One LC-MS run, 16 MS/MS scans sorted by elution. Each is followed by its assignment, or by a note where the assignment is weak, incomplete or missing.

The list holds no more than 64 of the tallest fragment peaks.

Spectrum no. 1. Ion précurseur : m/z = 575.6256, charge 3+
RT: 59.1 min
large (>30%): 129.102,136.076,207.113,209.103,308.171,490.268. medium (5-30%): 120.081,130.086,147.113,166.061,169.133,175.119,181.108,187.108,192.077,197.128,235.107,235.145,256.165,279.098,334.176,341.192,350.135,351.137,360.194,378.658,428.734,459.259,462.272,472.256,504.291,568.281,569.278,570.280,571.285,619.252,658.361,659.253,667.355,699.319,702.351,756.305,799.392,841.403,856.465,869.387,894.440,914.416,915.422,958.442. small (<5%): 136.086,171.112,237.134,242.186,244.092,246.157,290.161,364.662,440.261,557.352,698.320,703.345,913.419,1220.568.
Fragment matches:
147.113: y1
341.192: y3
440.261: y4
958.442: y8
1220.568: y10
209.103: b2
308.171: b3
504.291: b5
667.355: b6
129.102: y1-H2O
130.086: y1-NH3
698.320: y6-NH3
894.440: y8-CH4SO
290.161: b3-H2O
181.108: a2
459.259: internal VPVY
136.076: immonium Y
699.319: y6-NH3 isotope
Best candidate: AHVPVYVNEQM(ox)VGHK via the M+1 peak
Certainty: almost certain
Measured neutral mass: 1723.855 Da (M+1 peak)

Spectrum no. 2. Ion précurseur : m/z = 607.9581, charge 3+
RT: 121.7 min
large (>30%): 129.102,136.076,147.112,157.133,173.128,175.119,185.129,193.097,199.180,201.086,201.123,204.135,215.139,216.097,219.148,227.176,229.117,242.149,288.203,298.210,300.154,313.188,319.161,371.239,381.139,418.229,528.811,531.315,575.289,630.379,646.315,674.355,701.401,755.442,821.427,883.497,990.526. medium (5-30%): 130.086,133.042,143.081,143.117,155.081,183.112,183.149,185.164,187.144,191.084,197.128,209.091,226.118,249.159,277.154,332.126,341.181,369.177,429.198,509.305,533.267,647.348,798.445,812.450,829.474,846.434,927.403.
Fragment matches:
175.119: y1
575.289: y5
674.355: y6
821.427: y7
226.118: b2
209.091: b2-NH3
133.042: immonium C(cam)
Best candidate: QPGEVC(cam)ETVFVNNTAR via the M+1 peak
Certainty: highly likely
Measured neutral mass: 1820.852 Da (M+1 peak)

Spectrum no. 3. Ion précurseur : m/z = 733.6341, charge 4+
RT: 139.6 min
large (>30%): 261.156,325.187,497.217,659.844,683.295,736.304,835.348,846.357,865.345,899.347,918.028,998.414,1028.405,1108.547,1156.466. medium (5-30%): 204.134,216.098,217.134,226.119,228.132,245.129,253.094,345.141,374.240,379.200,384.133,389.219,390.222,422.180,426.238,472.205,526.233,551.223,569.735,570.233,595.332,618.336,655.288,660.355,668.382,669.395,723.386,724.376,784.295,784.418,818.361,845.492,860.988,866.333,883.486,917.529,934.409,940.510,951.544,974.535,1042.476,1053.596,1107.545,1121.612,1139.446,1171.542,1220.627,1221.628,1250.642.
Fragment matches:
379.200: y3
526.233: y4
899.347: y7
998.414: y8
669.395: b6
784.418: b7
883.486: b8
940.510: b9
1053.596: b10
917.529: b17²⁺
835.348: y7-CH4SO
918.028: b17²⁺ isotope
Best candidate: LKQEGIDVGLINKPTLNVVDEEM(ox)MTK via the M+1 peak
Certainty: less likely
Not ruled out: LKQEGIDVGLIN(deam)KPTLNVVDEEM(ox)MTK [less likely]; LKQEGIDVGLINKPTLN(deam)VVDEEM(ox)MTK [less likely]; LKQEGIDVGLIN(deam)KPTLNVVDEEMM(ox)TK [less likely]
Measured neutral mass: 2930.507 Da (M+1 peak)

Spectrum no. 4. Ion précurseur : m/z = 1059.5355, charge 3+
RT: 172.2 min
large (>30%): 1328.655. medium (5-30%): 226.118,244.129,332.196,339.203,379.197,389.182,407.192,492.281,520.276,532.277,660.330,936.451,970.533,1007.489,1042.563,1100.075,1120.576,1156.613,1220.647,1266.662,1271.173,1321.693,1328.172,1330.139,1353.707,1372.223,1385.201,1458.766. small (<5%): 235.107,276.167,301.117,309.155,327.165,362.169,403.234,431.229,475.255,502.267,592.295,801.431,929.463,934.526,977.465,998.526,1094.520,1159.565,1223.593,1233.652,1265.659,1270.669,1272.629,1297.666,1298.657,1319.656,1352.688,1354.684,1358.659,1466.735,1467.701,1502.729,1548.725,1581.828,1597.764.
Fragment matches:
276.167: y2
1358.659: y12
929.463: y16²⁺
1159.565: y20²⁺
1223.593: y21²⁺
1328.655: y23²⁺
1385.201: y24²⁺
1466.735: y25²⁺
244.129: b3
407.192: b4
520.276: b5
977.465: y17-NH3²⁺
1319.656: y23-H2O²⁺
226.118: b3-H2O
389.182: b4-H2O
502.267: b5-H2O
379.197: a4
492.281: a5
339.203: internal PLQ
Best candidate: TAAYIPLQEMSIN(deam)RVESPDEVLQANETR via the M+1 peak
Certainty: about even
Not ruled out: TAAYIPLQ(deam)EMSINRVESPDEVLQANETR via the M+1 peak [less likely]
Measured neutral mass: 3175.585 Da (M+1 peak)

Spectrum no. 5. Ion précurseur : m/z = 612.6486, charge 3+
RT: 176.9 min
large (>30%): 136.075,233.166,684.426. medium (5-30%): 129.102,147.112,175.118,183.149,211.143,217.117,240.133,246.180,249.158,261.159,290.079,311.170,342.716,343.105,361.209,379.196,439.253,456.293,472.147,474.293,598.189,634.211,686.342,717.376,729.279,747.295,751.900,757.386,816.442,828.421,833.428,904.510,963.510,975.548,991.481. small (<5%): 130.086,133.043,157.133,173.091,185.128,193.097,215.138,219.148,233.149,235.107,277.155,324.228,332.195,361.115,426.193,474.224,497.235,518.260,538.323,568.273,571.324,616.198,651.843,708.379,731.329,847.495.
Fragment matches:
147.112: y1
246.180: y2
361.209: y3
474.293: y4
684.426: y6
342.716: y6²⁺
847.495: y7
904.510: y8
975.548: y9
361.115: b3
634.211: b6
747.295: b7
129.102: y1-H2O
130.086: y1-NH3
343.105: b3-H2O
472.147: b4-H2O
616.198: b6-H2O
729.279: b7-H2O
173.091: a2
157.133: internal LA-CO
183.149: internal PL-CO
185.128: internal LA
211.143: internal PL
290.079: internal C(cam)E
324.228: internal PLI
439.253: internal PLID
538.323: internal PLIDV
133.043: immonium C(cam)
136.075: immonium Y
Best candidate: EAC(cam)ESGILAGYPLIDVK via the M+1 peak
Certainty: almost certain
Measured neutral mass: 1834.924 Da (M+1 peak)

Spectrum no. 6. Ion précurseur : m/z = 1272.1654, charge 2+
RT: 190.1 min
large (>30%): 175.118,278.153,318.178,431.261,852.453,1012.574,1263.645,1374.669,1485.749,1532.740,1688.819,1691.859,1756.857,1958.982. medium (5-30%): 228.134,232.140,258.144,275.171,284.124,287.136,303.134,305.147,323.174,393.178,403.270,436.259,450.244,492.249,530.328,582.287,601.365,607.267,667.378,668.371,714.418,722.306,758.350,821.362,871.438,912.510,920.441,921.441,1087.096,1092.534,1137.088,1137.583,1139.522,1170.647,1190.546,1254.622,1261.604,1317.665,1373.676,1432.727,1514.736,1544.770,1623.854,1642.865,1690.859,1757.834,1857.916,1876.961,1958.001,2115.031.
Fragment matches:
278.153: y2
393.178: y3
492.249: y4
607.267: y5
722.306: y6
821.362: y7
920.441: y8
1317.665: y12
1690.859: y15
667.378: b7
852.453: b9
1857.916: y17-H2O
921.441: y8 isotope
1691.859: y15 isotope
Best candidate: AAKPGEIGQPLYNLAVVVDDVDMK via the M+1 peak
Certainty: highly likely
Measured neutral mass: 2542.316 Da (M+1 peak)

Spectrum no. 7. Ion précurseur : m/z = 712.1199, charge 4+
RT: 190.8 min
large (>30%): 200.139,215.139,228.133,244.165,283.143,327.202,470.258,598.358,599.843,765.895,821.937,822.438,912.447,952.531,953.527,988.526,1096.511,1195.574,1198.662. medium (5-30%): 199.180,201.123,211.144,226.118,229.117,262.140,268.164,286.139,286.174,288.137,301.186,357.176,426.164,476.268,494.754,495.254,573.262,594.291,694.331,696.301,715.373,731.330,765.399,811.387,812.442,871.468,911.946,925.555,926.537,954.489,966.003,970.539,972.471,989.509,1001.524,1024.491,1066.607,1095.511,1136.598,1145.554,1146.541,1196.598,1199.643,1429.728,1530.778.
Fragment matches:
244.165: y2
470.258: y4
598.358: y5
812.442: y7
1198.662: y10
765.399: y13²⁺
821.937: y14²⁺
871.468: y15²⁺
1136.598: y21²⁺
573.262: b6
731.330: b8
972.471: b11
765.895: y13²⁺ isotope
822.438: y14²⁺ isotope
Best candidate: SATQNAASIAGMVLTTEC(cam)IIVDKPEPK via the M+1 peak
Certainty: highly likely
Measured neutral mass: 2844.450 Da (M+1 peak)

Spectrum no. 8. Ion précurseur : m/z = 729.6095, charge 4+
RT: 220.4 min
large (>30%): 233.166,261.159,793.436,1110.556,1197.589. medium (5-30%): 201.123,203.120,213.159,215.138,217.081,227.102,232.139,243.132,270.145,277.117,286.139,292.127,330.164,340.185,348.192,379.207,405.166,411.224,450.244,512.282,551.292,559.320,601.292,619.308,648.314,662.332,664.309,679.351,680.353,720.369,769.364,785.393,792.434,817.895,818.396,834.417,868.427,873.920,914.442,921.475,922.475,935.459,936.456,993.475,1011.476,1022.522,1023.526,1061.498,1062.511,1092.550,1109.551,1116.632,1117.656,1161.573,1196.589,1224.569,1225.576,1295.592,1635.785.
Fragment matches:
512.282: y4
785.393: y6
914.442: y7
1061.498: y8
1224.569: y9
1295.592: y10
648.314: y10²⁺
769.364: y12²⁺
817.895: y13²⁺
619.308: b6
1196.589: y20-NH3²⁺
601.292: b6-H2O
818.396: y13²⁺ isotope
1225.576: y9 isotope
Best candidate: AGFETLIEAGYQPELAYFEC(cam)LHEVK via the M+1 peak
Certainty: highly likely
Measured neutral mass: 2914.409 Da (M+1 peak)

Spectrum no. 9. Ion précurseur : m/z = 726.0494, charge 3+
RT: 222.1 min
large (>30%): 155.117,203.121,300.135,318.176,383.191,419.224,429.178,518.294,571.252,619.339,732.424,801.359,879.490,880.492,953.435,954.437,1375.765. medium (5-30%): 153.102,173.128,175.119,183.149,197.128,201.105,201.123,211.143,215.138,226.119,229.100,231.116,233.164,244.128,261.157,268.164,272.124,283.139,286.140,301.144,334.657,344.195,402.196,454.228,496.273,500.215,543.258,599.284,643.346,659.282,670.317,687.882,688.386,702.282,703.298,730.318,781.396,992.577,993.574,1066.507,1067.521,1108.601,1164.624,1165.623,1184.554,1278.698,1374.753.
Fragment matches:
261.157: y2
318.176: y3
419.224: y4
518.294: y5
619.339: y6
732.424: y7
879.490: y8
992.577: y9
1164.624: y11
1374.753: y13
687.882: y13²⁺
231.116: b2
659.282: b6
730.318: b7
801.359: b8
244.128: y2-NH3
402.196: y4-NH3
203.121: a2
268.164: internal PLG
272.124: internal AQ(deam)A
286.140: internal LGD
300.135: internal PMA
383.191: internal PLGD
429.178: internal PMAQ(deam)
496.273: internal PLGDL
500.215: internal PMAQ(deam)A
571.252: internal PMAQ(deam)AA
643.346: internal PLGDLF
688.386: y13²⁺ isotope
880.492: y8 isotope
993.574: y9 isotope
1165.623: y11 isotope
1375.765: y13 isotope
Best candidate: VMPMAQ(deam)AAPLGDLFITVTGNK via the M+1 peak
Certainty: highly likely
Measured neutral mass: 2175.126 Da (M+1 peak)

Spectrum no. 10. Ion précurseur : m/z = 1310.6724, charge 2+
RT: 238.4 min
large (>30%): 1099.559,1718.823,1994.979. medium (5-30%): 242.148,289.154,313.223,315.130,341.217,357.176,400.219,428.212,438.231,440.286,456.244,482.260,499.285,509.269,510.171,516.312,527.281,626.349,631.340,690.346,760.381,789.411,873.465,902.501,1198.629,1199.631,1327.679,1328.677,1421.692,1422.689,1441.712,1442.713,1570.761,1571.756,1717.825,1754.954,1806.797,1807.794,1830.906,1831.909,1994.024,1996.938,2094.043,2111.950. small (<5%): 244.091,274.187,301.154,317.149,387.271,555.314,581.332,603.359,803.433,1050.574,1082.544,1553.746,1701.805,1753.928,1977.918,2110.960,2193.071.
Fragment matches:
274.187: y2
387.271: y3
516.312: y4
631.340: y5
760.381: y6
873.465: y7
1099.559: y9
1198.629: y10
1327.679: y11
1441.712: y12
1570.761: y13
1717.825: y14
1830.906: y15
315.130: b4
428.212: b5
527.281: b6
626.349: b7
789.411: b8
902.501: b9
1421.692: b13
499.285: y4-NH3
1082.544: y9-NH3
509.269: b6-H2O
400.219: a5
242.148: internal AGL
244.091: internal EN
341.217: internal AGLV
357.176: internal DAGL
1199.631: y10 isotope
1328.677: y11 isotope
1422.689: b13 isotope
1442.713: y12 isotope
1571.756: y13 isotope
1718.823: y14 isotope
1831.909: y15 isotope
Best candidate: ADAGLVVYLFENEVPEIEDEIVR via the M+1 peak
Certainty: more likely than not
Not ruled out: ADAGLVVYLFEN(deam)EVPEIEDEIVR [less likely]
Either deamidation, or the instrument picked a heavier isotope.
Measured neutral mass: 2619.330 Da (M+1 peak)

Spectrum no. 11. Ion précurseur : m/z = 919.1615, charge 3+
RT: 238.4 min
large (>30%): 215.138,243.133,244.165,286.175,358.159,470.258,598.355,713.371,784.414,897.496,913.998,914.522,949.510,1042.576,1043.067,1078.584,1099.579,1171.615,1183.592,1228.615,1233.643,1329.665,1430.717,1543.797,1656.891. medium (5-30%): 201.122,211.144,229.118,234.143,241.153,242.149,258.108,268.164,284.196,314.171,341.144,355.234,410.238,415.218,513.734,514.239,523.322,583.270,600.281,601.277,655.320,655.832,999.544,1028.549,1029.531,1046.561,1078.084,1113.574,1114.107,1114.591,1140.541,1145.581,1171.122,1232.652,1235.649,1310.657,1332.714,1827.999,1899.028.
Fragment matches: none made
Best candidate: none found
Measured neutral mass: 2754.463 Da

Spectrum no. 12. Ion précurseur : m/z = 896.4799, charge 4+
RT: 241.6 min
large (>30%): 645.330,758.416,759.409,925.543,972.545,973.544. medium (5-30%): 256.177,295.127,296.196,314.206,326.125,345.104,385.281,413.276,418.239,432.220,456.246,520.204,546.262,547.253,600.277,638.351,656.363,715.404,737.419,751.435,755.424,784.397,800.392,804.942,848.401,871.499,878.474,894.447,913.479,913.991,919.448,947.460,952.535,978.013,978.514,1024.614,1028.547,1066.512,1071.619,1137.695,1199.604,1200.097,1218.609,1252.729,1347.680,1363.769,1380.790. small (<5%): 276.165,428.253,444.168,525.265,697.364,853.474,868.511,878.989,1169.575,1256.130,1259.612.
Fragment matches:
432.220: y4
546.262: y5
645.330: y6
758.416: y7
871.499: y8
972.545: y9
1071.619: y10
256.177: b2
853.474: b7
952.535: b8
978.013: b18²⁺
1199.604: b22²⁺
1256.130: b23²⁺
1347.680: b25-NH3²⁺
296.196: internal LVT-H2O
314.206: internal LVT
345.104: internal DND
697.364: internal PGKEWV
973.544: y9 isotope
978.514: b18²⁺ isotope
1200.097: b22²⁺ isotope
Best candidate: VRPGKEWVPIALM(ox)GGFAEVDNDLVTILVNGAER via the M+1 peak
Certainty: highly likely
Measured neutral mass: 3581.890 Da (M+1 peak)

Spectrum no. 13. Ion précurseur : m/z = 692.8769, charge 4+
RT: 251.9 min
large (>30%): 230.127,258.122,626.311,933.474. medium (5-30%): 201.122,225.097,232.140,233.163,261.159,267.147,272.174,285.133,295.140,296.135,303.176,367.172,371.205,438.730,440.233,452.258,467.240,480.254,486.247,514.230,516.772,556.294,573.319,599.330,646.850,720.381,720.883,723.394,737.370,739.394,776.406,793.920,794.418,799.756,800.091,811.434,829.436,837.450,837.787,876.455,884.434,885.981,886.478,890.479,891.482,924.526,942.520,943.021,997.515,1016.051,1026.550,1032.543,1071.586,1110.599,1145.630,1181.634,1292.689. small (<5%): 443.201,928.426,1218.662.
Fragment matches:
232.140: y2
303.176: y3
440.233: y4
626.311: y5
739.394: y6
876.455: y7
438.730: y7²⁺
933.474: y8
467.240: y8²⁺
1032.543: y9
516.772: y9²⁺
1145.630: y10
573.319: y10²⁺
1292.689: y11
646.850: y11²⁺
720.381: y12²⁺
793.920: y13²⁺
829.436: y14²⁺
885.981: y15²⁺
942.520: y16²⁺
1016.051: y17²⁺
723.394: y18³⁺
799.756: y21³⁺
837.450: y22³⁺
258.122: b2
371.205: b3
737.370: b7
884.434: b8
997.515: b9
1110.599: b10
1181.634: b11
1071.586: b19²⁺
230.127: a2
225.097: internal SH
233.163: internal FI-CO
261.159: internal FI
267.147: internal FF-CO
285.133: internal HF
295.140: internal FF
296.135: internal ASH
367.172: internal AASH
443.201: internal ASHF
720.883: y12²⁺ isotope
794.418: y13²⁺ isotope
800.091: y21³⁺ isotope
837.787: y22³⁺ isotope
886.478: y15²⁺ isotope
943.021: y16²⁺ isotope
Best candidate: AWLAASHFILAFFFLVGHLWHAGR via the M+1 peak
Certainty: almost certain
Measured neutral mass: 2767.478 Da (M+1 peak)

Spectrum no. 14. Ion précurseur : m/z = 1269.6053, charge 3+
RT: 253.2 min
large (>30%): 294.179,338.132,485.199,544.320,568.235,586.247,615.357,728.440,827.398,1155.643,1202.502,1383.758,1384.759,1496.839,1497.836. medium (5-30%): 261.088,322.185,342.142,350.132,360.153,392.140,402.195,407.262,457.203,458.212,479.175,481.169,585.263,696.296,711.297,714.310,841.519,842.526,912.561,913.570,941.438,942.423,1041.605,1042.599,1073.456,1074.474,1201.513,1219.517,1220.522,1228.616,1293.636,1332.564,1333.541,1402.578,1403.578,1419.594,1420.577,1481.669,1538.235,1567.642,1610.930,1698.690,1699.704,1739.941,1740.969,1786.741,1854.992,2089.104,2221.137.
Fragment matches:
294.179: y2
407.262: y3
544.320: y4
615.357: y5
1293.636: y22²⁺
1219.517: b10
338.132: b3-NH3
485.199: b4-NH3
585.263: b5-H2O
586.247: b5-NH3
714.310: b6-NH3
827.398: b7-NH3
941.438: b8-H2O
942.423: b8-NH3
1073.456: b9-NH3
1201.513: b10-H2O
1202.502: b10-NH3
1332.564: b11-H2O
1333.541: b11-NH3
1419.594: b12-H2O
1420.577: b12-NH3
1567.642: b13-NH3
322.185: internal AHI
350.132: internal SFD
392.140: internal FDE
479.175: internal SFDE
1220.522: b10 isotope
Best candidate: QPEFTQLDMEMSFM(ox)SFDEIIDLNEALVAHIFK via the M+2 peak
Certainty: about even
Not ruled out: QPEFTQLDMEMSFM(ox)SFDEIIDLN(deam)EALVAHIFK via the M+1 peak [less likely]
Either deamidation, or the instrument picked a heavier isotope.
Measured neutral mass: 3805.794 Da (M+2 peak)

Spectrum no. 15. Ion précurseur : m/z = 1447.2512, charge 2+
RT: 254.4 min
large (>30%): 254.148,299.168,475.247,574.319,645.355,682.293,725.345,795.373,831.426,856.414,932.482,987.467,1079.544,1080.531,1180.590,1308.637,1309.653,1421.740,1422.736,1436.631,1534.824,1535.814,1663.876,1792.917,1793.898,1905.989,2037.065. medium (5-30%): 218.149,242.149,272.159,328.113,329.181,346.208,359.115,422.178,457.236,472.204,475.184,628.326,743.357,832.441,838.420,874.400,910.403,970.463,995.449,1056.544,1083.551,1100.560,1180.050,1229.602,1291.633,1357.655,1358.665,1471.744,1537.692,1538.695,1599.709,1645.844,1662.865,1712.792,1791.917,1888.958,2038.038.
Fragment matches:
218.149: y2
1309.653: y11
1422.736: y12
1535.814: y13
1663.876: y14
832.441: y14²⁺
1792.917: y15
1905.989: y16
2037.065: y17
272.159: b3
628.326: b6
743.357: b7
987.467: b9
1100.560: b10
1229.602: b11
1357.655: b12
1291.633: y11-H2O
1888.958: y16-NH3
254.148: b3-H2O
725.345: b7-H2O
838.420: b8-H2O
970.463: b9-NH3
1083.551: b10-NH3
329.181: internal EKA
359.115: internal QDD
472.204: internal LQDD
475.184: internal DDLM
1358.665: b12 isotope
Best candidate: LSALQDDLMLEQILQ(deam)TFTWAVEKAK via the M+1 peak
Certainty: highly likely
Measured neutral mass: 2892.488 Da (M+1 peak)

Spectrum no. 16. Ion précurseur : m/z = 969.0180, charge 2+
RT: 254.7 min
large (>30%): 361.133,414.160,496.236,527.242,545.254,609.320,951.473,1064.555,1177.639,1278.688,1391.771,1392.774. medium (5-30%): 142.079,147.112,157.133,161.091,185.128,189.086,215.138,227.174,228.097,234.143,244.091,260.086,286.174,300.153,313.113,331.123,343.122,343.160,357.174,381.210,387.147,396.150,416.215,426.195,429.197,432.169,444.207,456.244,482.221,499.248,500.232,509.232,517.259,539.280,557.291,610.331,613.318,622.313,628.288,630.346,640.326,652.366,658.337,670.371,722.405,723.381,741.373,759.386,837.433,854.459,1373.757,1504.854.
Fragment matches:
147.112: y1
234.143: y2
381.210: y3
496.236: y4
609.320: y5
722.405: y6
837.433: y7
951.473: y8
1064.555: y9
1177.639: y10
1278.688: y11
1391.771: y12
1504.854: y13
189.086: b2
361.133: b4
432.169: b5
545.254: b6
658.337: b7
759.386: b8
1373.757: y12-H2O
228.097: b3-H2O
343.122: b4-H2O
414.160: b5-H2O
527.242: b6-H2O
640.326: b7-H2O
741.373: b8-H2O
854.459: b9-H2O
161.091: a2
517.259: a6
630.346: a7
157.133: internal AL-CO
185.128: internal AL
215.138: internal LT
227.174: internal LL
244.091: internal GDA
260.086: internal SGD
300.153: internal DAL
331.123: internal SGDA
343.160: internal IND
357.174: internal GDAL
456.244: internal IIND
1392.774: y12 isotope
Best candidate: TSGDALLTIINDILDFSK via the M+1 peak
Certainty: almost certain
Measured neutral mass: 1936.021 Da (M+1 peak)

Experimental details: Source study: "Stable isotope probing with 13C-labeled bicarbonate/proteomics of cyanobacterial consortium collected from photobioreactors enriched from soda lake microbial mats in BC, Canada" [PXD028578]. Cell pellets lysed in SDT buffer with bead beating and heating; FASP tryptic digestion; nanoLC on 50 cm PepMap C18 column, 260 min gradient, Q Exactive Plus Orbitrap; 13C/12C of peptides by Calis-p. Sample details: organism: cyanobacterial consortium (Candidatus Phormidium alkaliphilum with heterotrophic bacteria); material: cell pellet; treatment: 13C-bicarbonate (2% 13C); setting: stirred photobioreactor, 16:8 h light:dark. Cleaved with trypsin. The spectra were recorded with HCD fragmentation.